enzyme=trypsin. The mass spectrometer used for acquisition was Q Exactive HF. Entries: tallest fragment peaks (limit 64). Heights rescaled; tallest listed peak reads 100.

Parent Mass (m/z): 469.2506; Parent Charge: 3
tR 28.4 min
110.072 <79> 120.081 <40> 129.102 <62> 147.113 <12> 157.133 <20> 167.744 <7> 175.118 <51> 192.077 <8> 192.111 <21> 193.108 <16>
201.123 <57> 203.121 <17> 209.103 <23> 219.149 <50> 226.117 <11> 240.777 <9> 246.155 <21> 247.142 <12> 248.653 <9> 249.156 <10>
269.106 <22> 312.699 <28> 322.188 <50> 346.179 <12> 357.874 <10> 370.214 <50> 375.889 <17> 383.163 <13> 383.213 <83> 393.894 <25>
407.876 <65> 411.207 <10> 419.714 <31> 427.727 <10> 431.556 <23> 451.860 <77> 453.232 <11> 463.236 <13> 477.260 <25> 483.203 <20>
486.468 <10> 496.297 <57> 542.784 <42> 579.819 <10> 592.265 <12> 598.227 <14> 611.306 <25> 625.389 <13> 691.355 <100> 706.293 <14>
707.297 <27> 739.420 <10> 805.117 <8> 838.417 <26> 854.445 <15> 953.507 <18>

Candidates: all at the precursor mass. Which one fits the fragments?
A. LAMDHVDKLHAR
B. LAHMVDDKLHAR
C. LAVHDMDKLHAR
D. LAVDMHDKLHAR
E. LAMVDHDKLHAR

B fits best.

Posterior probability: 99%
Annotated peaks:
| m/z | ion |
|---|---|
| 175.118 | y1 +R |
| 246.155 | y2 +A |
| 383.213 | y3 +H |
| 192.111 | y3(2+) |
| 496.297 | y4 +L |
| 248.653 | y4(2+) |
| 312.699 | y5(2+) +K |
| 739.420 | y6 +D |
| 370.214 | y6(2+) |
| 854.445 | y7 +D |
| 427.727 | y7(2+) |
| 953.507 | y8 +V |
| 477.260 | y8(2+) |
| 542.784 | y9(2+) +M |
| 611.306 | y10(2+) +H |
| 407.876 | y10(3+) |
| 431.556 | y11(3+) +A |
| 322.188 | b3 +LAH |
| 157.133 | a2 |
| 209.103 | int AH |
| 269.106 | int HM |
| 483.203 | int HMVD |
| 110.072 | Imm-H |